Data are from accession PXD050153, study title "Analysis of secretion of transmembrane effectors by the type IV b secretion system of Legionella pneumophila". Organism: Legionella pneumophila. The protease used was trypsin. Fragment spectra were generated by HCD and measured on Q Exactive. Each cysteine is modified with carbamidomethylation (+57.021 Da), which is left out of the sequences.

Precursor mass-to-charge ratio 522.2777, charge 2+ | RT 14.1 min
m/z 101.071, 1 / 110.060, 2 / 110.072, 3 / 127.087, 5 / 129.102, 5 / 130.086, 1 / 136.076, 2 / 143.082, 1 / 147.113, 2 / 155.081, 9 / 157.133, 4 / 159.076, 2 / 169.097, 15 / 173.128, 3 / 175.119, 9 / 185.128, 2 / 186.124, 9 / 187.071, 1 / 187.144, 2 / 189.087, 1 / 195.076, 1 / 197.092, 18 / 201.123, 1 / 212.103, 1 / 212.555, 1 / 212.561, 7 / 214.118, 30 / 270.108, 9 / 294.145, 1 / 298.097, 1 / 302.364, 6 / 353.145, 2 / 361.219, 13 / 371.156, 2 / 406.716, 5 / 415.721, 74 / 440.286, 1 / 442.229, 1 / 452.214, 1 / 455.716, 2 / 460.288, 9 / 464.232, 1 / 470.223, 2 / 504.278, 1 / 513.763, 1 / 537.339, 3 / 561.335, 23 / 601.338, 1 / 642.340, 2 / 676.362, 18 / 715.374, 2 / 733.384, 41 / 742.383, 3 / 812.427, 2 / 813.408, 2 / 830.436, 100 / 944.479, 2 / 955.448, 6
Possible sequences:
#1 VNPGDTVSVR (confidence 99%)
Modified residues: none
Mass error: +0.1 ppm
Bonds covered: 8 of 9
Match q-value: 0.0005
Taxon: Legionella pneumophila
Precursor neutral mass: 1042.541 Da
Fragment ions:
m/z 101.071, 1 unknown / 110.060, 2 unknown / 110.072, 3 unknown / 127.087, 5 internal-PG-CO / 129.102, 5 unknown / 130.086, 1 unknown / 136.076, 2 unknown / 143.082, 1 unknown / 147.113, 2 unknown / 155.081, 9 internal-PG / 157.133, 4 unknown / 159.076, 2 unknown / 169.097, 15 unknown / 173.128, 3 internal-TV-CO / 175.119, 9 y1 / 185.128, 2 unknown / 186.124, 9 a2 / 187.071, 1 unknown / 187.144, 2 unknown / 189.087, 1 unknown / 195.076, 1 unknown / 197.092, 18 b2-NH3 / 201.123, 1 internal-TV / 212.103, 1 internal-NP / 212.555, 1 unknown / 212.561, 7 unknown / 214.118, 30 b2 / 270.108, 9 internal-PGD / 294.145, 1 b3-NH3 / 298.097, 1 unknown / 302.364, 6 unknown / 353.145, 2 unknown / 361.219, 13 y3 / 371.156, 2 internal-PGDT / 406.716, 5 y8-H2O²⁺ / 415.721, 74 y8²⁺ / 440.286, 1 unknown / 442.229, 1 unknown / 452.214, 1 unknown / 455.716, 2 unknown / 460.288, 9 y4 / 464.232, 1 y9-NH3²⁺ / 470.223, 2 internal-PGDTV / 504.278, 1 unknown / 513.763, 1 precursor-NH3²⁺ / 537.339, 3 unknown / 561.335, 23 y5 / 601.338, 1 unknown / 642.340, 2 unknown / 676.362, 18 y6 / 715.374, 2 y7-H2O / 733.384, 41 y7 / 742.383, 3 unknown / 812.427, 2 y8-H2O / 813.408, 2 y8-NH3 / 830.436, 100 y8 / 944.479, 2 y9 / 955.448, 6 unknown